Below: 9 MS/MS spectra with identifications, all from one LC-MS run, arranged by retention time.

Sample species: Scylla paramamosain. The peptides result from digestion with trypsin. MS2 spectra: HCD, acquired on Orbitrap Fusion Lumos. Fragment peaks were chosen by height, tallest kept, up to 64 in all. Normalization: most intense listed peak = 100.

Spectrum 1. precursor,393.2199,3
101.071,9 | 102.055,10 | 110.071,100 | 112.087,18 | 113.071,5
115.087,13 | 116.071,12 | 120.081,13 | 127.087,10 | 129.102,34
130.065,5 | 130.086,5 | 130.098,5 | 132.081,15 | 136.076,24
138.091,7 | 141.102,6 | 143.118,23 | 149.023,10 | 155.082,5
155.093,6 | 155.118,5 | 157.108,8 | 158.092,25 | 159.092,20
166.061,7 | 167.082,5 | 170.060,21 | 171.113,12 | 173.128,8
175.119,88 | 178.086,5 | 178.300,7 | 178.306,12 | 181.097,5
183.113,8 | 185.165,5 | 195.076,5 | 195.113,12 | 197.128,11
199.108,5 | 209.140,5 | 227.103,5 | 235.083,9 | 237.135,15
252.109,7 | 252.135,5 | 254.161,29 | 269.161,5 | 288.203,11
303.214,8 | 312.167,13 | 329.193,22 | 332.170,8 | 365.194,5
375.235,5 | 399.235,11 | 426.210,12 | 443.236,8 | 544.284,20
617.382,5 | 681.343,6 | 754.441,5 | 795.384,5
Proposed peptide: VAVLNHTNPGR (99%)
Calculated monoisotopic mass: 1176.6364 Da | Bond coverage: 7 of 10 | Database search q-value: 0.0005 | Observed mass: 1176.638 Da
Identified fragments:
| m/z | ion |
|---|---|
| 110.07 | imm H |
| 175.12 | y1 |
| 158.09 | y1-NH3 |
| 143.12 | a2 |
| 329.19 | y3 |
| 544.28 | y5 |
| 112.09 | imm R-NH3 |
| 312.17 | y3-NH3 |
| 171.11 | b2 |
| 426.21 | y4-NH3 |
| 127.09 | int(PG-CO) |
| 157.11 | y1-H2O |
| 443.24 | y4 |
| 332.17 | y6-H2O^2 |
| 252.11 | int(NH) |
| 681.34 | y6 |
| 155.08 | int(PG) |
| 795.38 | y7 |
| 365.19 | int(LNH) |

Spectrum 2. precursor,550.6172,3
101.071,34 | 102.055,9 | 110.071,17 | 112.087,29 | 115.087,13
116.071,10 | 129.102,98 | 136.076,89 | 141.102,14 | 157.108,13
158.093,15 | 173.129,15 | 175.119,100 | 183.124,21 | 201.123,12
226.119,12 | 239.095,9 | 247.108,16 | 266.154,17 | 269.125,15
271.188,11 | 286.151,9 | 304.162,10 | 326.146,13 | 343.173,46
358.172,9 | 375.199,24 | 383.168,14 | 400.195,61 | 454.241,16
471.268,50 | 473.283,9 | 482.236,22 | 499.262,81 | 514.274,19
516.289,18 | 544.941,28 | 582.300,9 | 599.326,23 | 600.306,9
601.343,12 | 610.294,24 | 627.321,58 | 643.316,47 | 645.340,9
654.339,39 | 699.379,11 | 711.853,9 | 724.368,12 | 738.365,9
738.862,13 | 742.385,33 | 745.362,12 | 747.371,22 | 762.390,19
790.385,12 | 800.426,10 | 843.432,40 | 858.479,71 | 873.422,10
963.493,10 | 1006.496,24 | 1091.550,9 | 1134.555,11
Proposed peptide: RADGVQYTVERAER (99%)
Calculated monoisotopic mass: 1648.8281 Da | Bond coverage: 11 of 13 | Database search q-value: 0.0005 | Observed mass: 1648.830 Da
Identified fragments:
| m/z | ion |
|---|---|
| 175.12 | y1 |
| 136.08 | imm Y |
| 499.26 | b5 |
| 400.20 | b4 |
| 627.32 | b6 |
| 471.27 | a5 |
| 643.32 | y5-NH3 |
| 343.17 | b3 |
| 843.43 | y7-NH3 |
| 654.34 | y11^2 |
| 101.07 | imm Q |
| 742.39 | y6-NH3 |
| 112.09 | imm R-NH3 |
| 544.94 | precursor-NH3^3 |
| 1006.50 | y8-NH3 |
| 375.20 | y3 |
| 610.29 | b6-NH3 |
| 599.33 | a6 |
| 747.37 | y13^2 |
| 482.24 | b5-NH3 |
| 514.27 | y4-NH3 |
| 762.39 | a7 |
| 266.15 | y4^2 |
| 158.09 | y1-NH3 |
| 173.13 | int(TV-CO) |
| 383.17 | b4-NH3 |
| 738.86 | y13-NH3^2 |
| 157.11 | y1-H2O |
| 326.15 | b3-NH3 |
| 201.12 | int(TV) |
| 790.39 | b7 |
| 1134.56 | y9-NH3 |
| 873.42 | b8-H2O |
| 304.16 | y2 |
| 102.06 | imm E |
| 286.15 | y2-H2O |
| 711.85 | y12^2 |
| 645.34 | y11-H2O^2 |
| 738.37 | b13^2 |
| 358.17 | y3-NH3 |

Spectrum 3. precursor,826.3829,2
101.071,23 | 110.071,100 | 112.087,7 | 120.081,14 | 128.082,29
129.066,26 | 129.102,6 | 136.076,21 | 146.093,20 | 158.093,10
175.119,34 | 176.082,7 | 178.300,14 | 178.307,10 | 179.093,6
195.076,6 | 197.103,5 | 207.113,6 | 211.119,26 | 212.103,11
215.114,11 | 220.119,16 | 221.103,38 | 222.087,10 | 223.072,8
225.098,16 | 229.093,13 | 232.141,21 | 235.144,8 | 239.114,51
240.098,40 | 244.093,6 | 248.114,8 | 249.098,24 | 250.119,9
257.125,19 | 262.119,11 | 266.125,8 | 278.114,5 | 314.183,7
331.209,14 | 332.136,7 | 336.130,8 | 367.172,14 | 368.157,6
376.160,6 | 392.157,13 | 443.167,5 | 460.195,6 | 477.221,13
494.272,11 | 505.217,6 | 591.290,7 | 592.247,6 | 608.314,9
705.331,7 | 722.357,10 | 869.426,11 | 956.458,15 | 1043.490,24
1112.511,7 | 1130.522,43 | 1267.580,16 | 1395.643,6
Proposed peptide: QQQHSSSFNNYVGR (99%)
Calculated monoisotopic mass: 1650.7499 Da | Bond coverage: 12 of 13 | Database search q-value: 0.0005 | Observed mass: 1650.751 Da
Identified fragments:
| m/z | ion |
|---|---|
| 110.07 | imm H |
| 239.11 | b2-H2O |
| 1130.52 | y10 |
| 240.10 | b2-NH3 |
| 175.12 | y1 |
| 1043.49 | y9 |
| 101.07 | a1 |
| 136.08 | imm Y |
| 232.14 | y2 |
| 257.13 | b2 |
| 225.10 | int(HS) |
| 1267.58 | y11 |
| 956.46 | y8 |
| 367.17 | b3-H2O |
| 120.08 | imm F |
| 331.21 | y3 |
| 229.09 | int(NN) |
| 392.16 | int(NNY) |
| 494.27 | y4 |
| 262.12 | int(FN) |
| 215.11 | y2-NH3 |
| 869.43 | y7 |
| 722.36 | y6 |
| 158.09 | y1-NH3 |
| 608.31 | y5 |
| 250.12 | int(NY-CO) |
| 266.13 | int(QH) |
| 591.29 | y5-NH3 |
| 314.18 | y3-NH3 |
| 112.09 | imm R-NH3 |
| 1112.51 | y10-H2O |
| 705.33 | y6-NH3 |
| 592.25 | b5-NH3 |
| 505.22 | b4-NH3 |
| 1395.64 | y12 |
| 376.16 | int(FNN) |
| 368.16 | b3-NH3 |
| 197.10 | int(HS-CO) |
| 278.11 | int(NY) |

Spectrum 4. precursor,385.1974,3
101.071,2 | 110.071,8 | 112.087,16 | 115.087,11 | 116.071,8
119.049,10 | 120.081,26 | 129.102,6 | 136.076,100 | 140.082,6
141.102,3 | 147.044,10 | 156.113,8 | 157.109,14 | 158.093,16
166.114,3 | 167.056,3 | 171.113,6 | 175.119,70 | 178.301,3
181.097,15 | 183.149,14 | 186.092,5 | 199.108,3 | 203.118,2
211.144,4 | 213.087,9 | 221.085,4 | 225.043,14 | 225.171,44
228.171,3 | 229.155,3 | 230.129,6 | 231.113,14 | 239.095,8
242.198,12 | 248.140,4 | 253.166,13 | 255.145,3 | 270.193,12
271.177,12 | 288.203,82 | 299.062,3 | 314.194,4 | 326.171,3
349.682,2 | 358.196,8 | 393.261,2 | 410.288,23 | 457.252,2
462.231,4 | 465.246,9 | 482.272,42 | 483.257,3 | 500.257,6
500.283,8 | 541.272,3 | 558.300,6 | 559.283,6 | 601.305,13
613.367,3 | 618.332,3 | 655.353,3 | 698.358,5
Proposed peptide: YQFPTGERR (98%)
Calculated monoisotopic mass: 1152.5676 Da | Bond coverage: 4 of 8 | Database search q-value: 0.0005 | Observed mass: 1152.570 Da
Identified fragments:
| m/z | ion |
|---|---|
| 136.08 | imm Y |
| 175.12 | y1 |
| 120.08 | imm F |
| 112.09 | imm R-NH3 |
| 158.09 | y1-NH3 |
| 157.11 | y1-H2O |
| 601.31 | y5-NH3 |
| 358.20 | y6^2 |
| 500.26 | y4-NH3 |
| 698.36 | y6-NH3 |
| 314.19 | y2-NH3 |
| 541.27 | int(PTGER) |
| 166.11 | y2^2 |
| 618.33 | y5 |
| 101.07 | imm Q |
| 349.68 | y6-NH3^2 |

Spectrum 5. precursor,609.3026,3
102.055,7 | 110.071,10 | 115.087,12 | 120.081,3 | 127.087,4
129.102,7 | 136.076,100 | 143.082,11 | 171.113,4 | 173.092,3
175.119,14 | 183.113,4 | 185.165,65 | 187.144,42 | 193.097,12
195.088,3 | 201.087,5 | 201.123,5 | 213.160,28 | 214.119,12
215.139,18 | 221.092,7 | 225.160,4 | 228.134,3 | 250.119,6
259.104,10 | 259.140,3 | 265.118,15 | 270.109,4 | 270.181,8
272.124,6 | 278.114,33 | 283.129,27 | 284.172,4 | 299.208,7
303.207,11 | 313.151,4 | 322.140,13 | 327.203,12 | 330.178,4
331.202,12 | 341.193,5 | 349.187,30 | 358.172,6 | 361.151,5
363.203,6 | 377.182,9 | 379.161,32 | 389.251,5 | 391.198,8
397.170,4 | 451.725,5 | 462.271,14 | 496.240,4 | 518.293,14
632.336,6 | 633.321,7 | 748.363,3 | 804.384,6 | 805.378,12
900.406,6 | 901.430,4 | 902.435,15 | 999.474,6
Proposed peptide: AAEVSGNVVVAEETEGHK (90%)
Calculated monoisotopic mass: 1824.8854 Da | Bond coverage: 6 of 17 | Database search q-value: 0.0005 | Observed mass: 1824.886 Da
Identified fragments:
| m/z | ion |
|---|---|
| 115.09 | a2 |
| 143.08 | b2 |
| 110.07 | imm H |
| 129.10 | y1-H2O |
| 102.06 | imm E |
| 900.41 | y8 |
| 999.47 | y9 |
| 272.12 | b3 |
| 341.19 | y3 |
| 284.17 | y2 |
Likely also present: TLTPGDNEITR (2+), giving y1 175.12, b2 215.14, y3 389.25, y4 518.29, y5 632.34, y7 804.38

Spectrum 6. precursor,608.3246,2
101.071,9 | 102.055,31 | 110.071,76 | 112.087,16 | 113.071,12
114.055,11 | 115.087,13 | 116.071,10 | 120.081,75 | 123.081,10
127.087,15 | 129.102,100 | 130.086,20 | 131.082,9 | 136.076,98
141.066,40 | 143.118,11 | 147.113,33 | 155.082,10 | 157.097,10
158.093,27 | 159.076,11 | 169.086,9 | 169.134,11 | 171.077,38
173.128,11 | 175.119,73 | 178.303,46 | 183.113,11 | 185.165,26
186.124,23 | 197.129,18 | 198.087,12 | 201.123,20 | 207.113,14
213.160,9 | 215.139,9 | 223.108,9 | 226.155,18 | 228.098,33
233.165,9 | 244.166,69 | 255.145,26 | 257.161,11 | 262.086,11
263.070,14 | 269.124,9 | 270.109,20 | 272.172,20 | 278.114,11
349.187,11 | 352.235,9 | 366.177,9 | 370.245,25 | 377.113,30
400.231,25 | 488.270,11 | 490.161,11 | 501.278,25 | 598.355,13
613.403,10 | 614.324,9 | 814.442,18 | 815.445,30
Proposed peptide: (+42.01)-AGGM(+15.99)DLAGKLPK (99%)
Calculated monoisotopic mass: 1214.6329 Da | Bond coverage: 7 of 11 | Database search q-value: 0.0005 | Observed mass: 1214.635 Da
Identified fragments:
| m/z | ion |
|---|---|
| 129.10 | y1-H2O |
| 244.17 | y2 |
| 171.08 | b2 |
| 228.10 | b3 |
| 147.11 | y1 |
| 130.09 | y1-NH3 |
| 226.16 | y2-H2O |
| 490.16 | b5 |
| 114.06 | b1 |
| 613.40 | y6 |

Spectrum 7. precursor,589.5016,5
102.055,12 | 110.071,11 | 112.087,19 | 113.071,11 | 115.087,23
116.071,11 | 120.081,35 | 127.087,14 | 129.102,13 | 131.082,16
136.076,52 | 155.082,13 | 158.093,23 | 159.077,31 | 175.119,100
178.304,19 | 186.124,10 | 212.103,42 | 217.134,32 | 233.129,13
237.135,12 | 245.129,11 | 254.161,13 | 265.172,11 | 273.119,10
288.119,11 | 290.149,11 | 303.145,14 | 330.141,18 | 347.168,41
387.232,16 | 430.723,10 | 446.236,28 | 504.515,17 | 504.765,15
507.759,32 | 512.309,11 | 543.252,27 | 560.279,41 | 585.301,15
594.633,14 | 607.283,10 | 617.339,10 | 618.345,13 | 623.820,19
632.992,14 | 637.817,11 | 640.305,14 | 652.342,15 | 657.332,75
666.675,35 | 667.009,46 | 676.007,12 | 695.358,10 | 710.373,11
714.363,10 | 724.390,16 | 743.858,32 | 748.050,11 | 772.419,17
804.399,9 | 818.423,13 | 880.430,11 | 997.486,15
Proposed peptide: TGEYRPRPGPYPDRRPFPFPNVGDR (99%)
Calculated monoisotopic mass: 2942.4688 Da | Bond coverage: 14 of 24 | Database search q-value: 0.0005 | Observed mass: 2942.472 Da
Identified fragments:
| m/z | ion |
|---|---|
| 175.12 | y1 |
| 657.33 | y6 |
| 136.08 | imm Y |
| 212.10 | int(PN) |
| 347.17 | y3 |
| 560.28 | y5 |
| 120.08 | imm F |
| 743.86 | b13^2 |
| 217.13 | int(PF-CO) |
| 507.76 | b9^2 |
| 159.08 | b2 |
| 446.24 | y4 |
| 543.25 | y5-NH3 |
| 158.09 | y1-NH3 |
| 112.09 | imm R-NH3 |
| 330.14 | y3-NH3 |
| 131.08 | a2 |
| 997.49 | b9-NH3 |
| 640.31 | y6-NH3 |
| 127.09 | int(PG-CO) |
| 254.16 | int(RP) |
| 155.08 | int(PG) |
| 102.06 | imm E |
| 288.12 | b3 |
| 245.13 | int(PF) |
| 637.82 | b11^2 |
| 290.15 | y2 |
| 273.12 | y2-NH3 |
| 430.72 | b7^2 |
| 695.36 | y18^3 |
| 607.28 | b5 |
| 804.40 | y7 |

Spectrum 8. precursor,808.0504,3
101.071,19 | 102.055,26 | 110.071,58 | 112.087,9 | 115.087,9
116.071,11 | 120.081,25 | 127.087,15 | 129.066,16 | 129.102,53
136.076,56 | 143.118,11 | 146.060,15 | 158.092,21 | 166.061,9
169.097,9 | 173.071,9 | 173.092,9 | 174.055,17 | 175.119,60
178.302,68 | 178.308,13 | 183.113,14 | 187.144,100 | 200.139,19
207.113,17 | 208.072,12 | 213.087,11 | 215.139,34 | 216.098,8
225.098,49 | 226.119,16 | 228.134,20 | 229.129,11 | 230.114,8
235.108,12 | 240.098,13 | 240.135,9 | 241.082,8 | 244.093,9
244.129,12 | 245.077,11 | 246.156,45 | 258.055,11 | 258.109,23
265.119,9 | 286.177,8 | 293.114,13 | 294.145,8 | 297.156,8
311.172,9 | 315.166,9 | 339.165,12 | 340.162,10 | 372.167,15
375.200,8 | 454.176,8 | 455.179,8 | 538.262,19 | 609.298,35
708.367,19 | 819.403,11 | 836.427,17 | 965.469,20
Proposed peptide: TLADKQEDEAENIEQVAYEAR (99%)
Calculated monoisotopic mass: 2421.1296 Da | Bond coverage: 10 of 20 | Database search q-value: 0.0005 | Observed mass: 2421.129 Da
Identified fragments:
| m/z | ion |
|---|---|
| 187.14 | a2 |
| 175.12 | y1 |
| 136.08 | imm Y |
| 246.16 | y2 |
| 609.30 | y5 |
| 215.14 | b2 |
| 102.06 | imm E |
| 158.09 | y1-NH3 |
| 965.47 | y8 |
| 101.07 | imm Q |
| 708.37 | y6 |
| 538.26 | y4 |
| 836.43 | y7 |
| 229.13 | y2-NH3 |
| 819.40 | y7-NH3 |
| 112.09 | imm R-NH3 |
| 315.17 | int(ADK) |
| 375.20 | y3 |
| 286.18 | b3 |

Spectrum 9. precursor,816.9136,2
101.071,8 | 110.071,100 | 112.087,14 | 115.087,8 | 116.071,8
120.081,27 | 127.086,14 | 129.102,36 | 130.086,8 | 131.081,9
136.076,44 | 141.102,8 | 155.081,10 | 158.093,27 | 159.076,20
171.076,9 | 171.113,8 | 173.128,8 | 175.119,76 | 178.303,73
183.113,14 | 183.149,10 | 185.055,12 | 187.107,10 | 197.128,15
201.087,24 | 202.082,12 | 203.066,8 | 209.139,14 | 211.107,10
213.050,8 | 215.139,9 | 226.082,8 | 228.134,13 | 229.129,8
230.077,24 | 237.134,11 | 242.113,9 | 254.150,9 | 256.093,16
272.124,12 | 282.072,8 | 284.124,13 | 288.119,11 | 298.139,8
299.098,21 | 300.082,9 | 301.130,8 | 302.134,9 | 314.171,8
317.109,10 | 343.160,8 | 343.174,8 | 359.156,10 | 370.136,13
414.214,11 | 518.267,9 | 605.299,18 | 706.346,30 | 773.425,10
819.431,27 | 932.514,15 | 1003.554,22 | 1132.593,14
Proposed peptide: INDSAEALLTSASNAR (99%)
Calculated monoisotopic mass: 1631.8115 Da | Bond coverage: 10 of 15 | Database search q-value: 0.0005 | Observed mass: 1631.813 Da
Identified fragments:
| m/z | ion |
|---|---|
| 175.12 | y1 |
| 706.35 | y7 |
| 158.09 | y1-NH3 |
| 819.43 | y8 |
| 1003.55 | y10 |
| 299.10 | int(NDS-H2O) |
| 605.30 | y6 |
| 932.51 | y9 |
| 112.09 | imm R-NH3 |
| 1132.59 | y11 |
| 228.13 | b2 |
| 272.12 | int(AEA) |
| 288.12 | int(SAE) |
| 359.16 | int(SAEA) |
| 211.11 | b2-NH3 |
| 317.11 | int(NDS) |
| 518.27 | y5 |
| 343.17 | y3-NH3 |
| 343.16 | b3 |
| 229.13 | y2-NH3 |
| 314.17 | int(EAL) |